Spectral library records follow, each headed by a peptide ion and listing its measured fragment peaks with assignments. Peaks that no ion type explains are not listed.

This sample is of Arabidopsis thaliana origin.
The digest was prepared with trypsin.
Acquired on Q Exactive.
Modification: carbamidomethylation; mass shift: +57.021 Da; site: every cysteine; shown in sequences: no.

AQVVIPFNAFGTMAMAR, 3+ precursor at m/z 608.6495
mass=398.242;height=22.5 [b4],
mass=430.207;height=16.0 [internal PFNA],
mass=448.231;height=18.6 [y4],
mass=511.327;height=17.0 [b5],
mass=579.275;height=18.1 [y5],
mass=590.365;height=6.9 [b6-H2O],
mass=648.798;height=8.2 [y12-NH3++],
mass=657.312;height=8.1 [y12++],
mass=680.322;height=15.1 [y6],
mass=719.330;height=12.7 [y7-H2O],
mass=737.344;height=100.0 [y7],
mass=755.445;height=6.9 [b7],
mass=866.394;height=9.5 [y8-H2O],
mass=884.413;height=68.9 [y8],
mass=955.453;height=25.7 [y9],
mass=1069.496;height=31.7 [y10],
mass=1313.618;height=36.4 [y12]
Estimated probability: 99%

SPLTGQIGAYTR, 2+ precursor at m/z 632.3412
mass=510.271;height=16.7 [y4],
mass=567.288;height=23.4 [y5],
mass=680.370;height=23.3 [y6],
mass=865.456;height=65.3 [y8],
mass=966.498;height=100.0 [y9],
mass=988.518;height=33.6 [b10],
mass=1079.583;height=44.5 [y10]
Estimated probability: 99%

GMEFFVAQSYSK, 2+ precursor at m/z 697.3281
mass=397.206;height=20.1 [y3],
mass=595.272;height=13.1 [y5-NH3],
mass=612.302;height=23.4 [y5],
mass=665.321;height=7.1 [y6-H2O],
mass=683.338;height=91.4 [y6],
mass=782.405;height=84.6 [y7],
mass=929.474;height=100.0 [y8],
mass=1076.544;height=61.2 [y9],
mass=1205.585;height=27.7 [y10]
Estimated probability: 99%